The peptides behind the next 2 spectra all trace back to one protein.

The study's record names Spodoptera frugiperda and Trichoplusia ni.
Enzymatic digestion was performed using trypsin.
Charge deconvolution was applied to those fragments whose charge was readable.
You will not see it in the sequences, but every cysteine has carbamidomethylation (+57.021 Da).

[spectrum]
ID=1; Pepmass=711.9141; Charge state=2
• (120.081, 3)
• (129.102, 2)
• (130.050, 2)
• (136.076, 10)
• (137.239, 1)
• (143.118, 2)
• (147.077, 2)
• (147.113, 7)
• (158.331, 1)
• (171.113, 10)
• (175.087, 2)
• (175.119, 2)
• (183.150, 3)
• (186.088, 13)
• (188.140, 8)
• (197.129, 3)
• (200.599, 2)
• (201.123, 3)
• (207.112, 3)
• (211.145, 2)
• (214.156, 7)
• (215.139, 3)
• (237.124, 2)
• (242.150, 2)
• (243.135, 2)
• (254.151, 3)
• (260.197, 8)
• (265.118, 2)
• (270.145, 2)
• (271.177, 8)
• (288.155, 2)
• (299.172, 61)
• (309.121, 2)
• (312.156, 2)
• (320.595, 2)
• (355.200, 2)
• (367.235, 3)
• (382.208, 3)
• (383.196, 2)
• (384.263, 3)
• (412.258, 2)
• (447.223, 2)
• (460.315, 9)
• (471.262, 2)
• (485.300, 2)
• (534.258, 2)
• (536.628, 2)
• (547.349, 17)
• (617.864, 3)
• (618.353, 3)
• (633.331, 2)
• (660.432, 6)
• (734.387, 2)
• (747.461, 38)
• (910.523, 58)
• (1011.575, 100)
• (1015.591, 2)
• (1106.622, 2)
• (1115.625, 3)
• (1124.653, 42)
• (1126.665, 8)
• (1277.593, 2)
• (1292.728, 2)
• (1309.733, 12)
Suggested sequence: LGQLTYSISSLLK - 99%
Fragment annotation: y1-H2O+ (129.10); immonium Y (136.08); a2+ (143.12); y1+ (147.11); b2+ (171.11); int GQ (186.09); int LT-H2O (197.13); int SI (201.12); int QL-CO (214.16); int LT (215.14); int TY-CO (237.12); int QL (242.15); y2+ (260.20); int TY (265.12); int SIS-H2O (270.15); a3+ (271.18); int SIS (288.16); b3+ (299.17); a4+ (384.26); b4+ (412.26); y4+ (460.32); y5+ (547.35); y11-H2O++ (617.86); y11-NH3++ (618.35); y6+ (660.43); y7+ (747.46); y8+ (910.52); y9+ (1011.58); y10+ (1124.65); y12-NH3+ (1292.73); y12+ (1309.73)

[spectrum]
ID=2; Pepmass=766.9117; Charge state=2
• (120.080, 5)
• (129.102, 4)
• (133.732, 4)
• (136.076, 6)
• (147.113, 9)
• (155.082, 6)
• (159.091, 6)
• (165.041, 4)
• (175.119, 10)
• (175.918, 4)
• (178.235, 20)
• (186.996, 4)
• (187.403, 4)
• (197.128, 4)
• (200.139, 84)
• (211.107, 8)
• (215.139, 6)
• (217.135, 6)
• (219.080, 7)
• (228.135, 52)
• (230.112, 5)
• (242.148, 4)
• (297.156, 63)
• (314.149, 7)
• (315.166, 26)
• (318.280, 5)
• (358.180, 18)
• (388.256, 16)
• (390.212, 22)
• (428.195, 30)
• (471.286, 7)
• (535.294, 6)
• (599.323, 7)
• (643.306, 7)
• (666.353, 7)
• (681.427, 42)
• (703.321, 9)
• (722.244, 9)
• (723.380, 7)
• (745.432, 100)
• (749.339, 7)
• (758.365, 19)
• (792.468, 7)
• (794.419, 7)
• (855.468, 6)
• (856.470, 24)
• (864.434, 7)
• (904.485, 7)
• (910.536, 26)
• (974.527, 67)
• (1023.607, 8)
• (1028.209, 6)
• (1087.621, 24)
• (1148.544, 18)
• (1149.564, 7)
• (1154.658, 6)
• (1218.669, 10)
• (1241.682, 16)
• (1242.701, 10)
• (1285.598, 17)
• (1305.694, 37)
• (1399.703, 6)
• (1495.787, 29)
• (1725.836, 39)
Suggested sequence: NLSMITQPLM[Oxidation]LQK - 99%
Fragment annotation: y1-H2O+ (129.10); y1+ (147.11); int IT-H2O (197.13); a2+ (200.14); b2-NH3+ (211.11); int IT (215.14); int SM (219.08); b2+ (228.14); int TQ (230.11); b3-H2O+ (297.16); b3+ (315.17); int PLM[Oxidation] (358.18); y3+ (388.26); b4-H2O+ (428.20); y4+ (535.29); int PLM[Oxidation]LQ (599.32); b6-NH3+ (643.31); y6-CH4SO+ (681.43); y6+ (745.43); y7-NH3+ (856.47); y8-CH4SO+ (910.54); y8+ (974.53); y9+ (1087.62); y10-CH4SO+ (1154.66); y10+ (1218.67); y11+ (1305.69)

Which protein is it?
Extended synaptotagmin-2-A isoform X1 (LOC113492714, A0A7E5VCV0, Trichoplusia ni).

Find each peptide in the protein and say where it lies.
LGQLTYSISSLLK (527-539), NLSMITQPLMLQK (542-554).

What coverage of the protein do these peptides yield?
Covered: 26 of 821 residues = 3%.